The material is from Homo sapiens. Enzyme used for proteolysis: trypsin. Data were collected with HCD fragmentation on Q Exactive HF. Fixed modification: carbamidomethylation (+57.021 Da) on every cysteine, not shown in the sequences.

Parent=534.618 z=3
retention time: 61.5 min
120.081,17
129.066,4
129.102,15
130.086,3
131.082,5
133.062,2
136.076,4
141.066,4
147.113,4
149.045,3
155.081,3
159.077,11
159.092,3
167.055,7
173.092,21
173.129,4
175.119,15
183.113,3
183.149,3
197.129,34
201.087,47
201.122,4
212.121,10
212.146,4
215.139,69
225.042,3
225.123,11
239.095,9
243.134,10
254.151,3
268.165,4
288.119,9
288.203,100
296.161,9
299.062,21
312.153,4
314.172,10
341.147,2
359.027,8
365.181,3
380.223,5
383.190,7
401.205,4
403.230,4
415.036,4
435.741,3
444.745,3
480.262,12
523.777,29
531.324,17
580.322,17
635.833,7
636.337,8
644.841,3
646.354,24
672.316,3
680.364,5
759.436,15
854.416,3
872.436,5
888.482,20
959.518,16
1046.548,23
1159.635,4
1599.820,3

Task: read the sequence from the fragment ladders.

Charge 3+ and m/z 534.618 put the neutral mass of the precursor at 1600.832 Da.

y ions, from the C-terminus, starting at water plus a proton (19.018):
y1 175.119: +156.101 = R
y2 288.203: +113.084 = L/I
y3 403.230: +115.027 = D
y4 531.324: +128.094 = K
y5 646.354: +115.030 = D
y6 759.436: +113.082 = L/I
y7 888.482: +129.046 = E
y8 959.518: +71.036 = A
y9 1046.548: +87.030 = S
y10 1159.635: +113.087 = L/I
Taking the last y ion from MH+ leaves 442.20 = an unassigned stretch

b ladder (N-terminus first), start = proton (1.007):
b2 243.134: +242.127 = tentatively E + L/I, or K + N, order unknown
b3 314.172: +71.038 = A

Joining the ladders at b 314.172 and y 1159.635: 129.04 = E

Combined: [242.127 Da]AELSAELDKDLR. These steps give only the mass of each gap. L stands for leucine or isoleucine, which have the same mass.

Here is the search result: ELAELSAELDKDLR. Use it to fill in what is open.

EL weighs 242.127, for the gap of 242.127.
Whole peptide: calculated 1600.831 Da, measured 1600.832.

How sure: 99%
Peak annotations:
175.119  y1
288.203  y2
403.230  y3
531.324  y4
646.354  y5
759.436  y6
380.223  y6++
888.482  y7
444.745  y7++
959.518  y8
480.262  y8++
1046.548  y9
523.777  y9++
1159.635  y10
580.322  y10++
644.841  y11++
680.364  y12++
243.134  b2
314.172  b3
435.741  y7-H2O++
635.833  y11-H2O++
225.123  b2-H2O
296.161  b3-H2O
215.139  a2
131.082  SA-CO internal
141.066  SA-H2O internal
159.077  SA internal
173.092  AE-CO internal
173.129  LS-CO internal
183.113  LS-H2O internal
201.087  AE internal
201.122  LS internal
288.119  SAE internal
401.205  AELS internal
636.337  y11-H2O++ 13C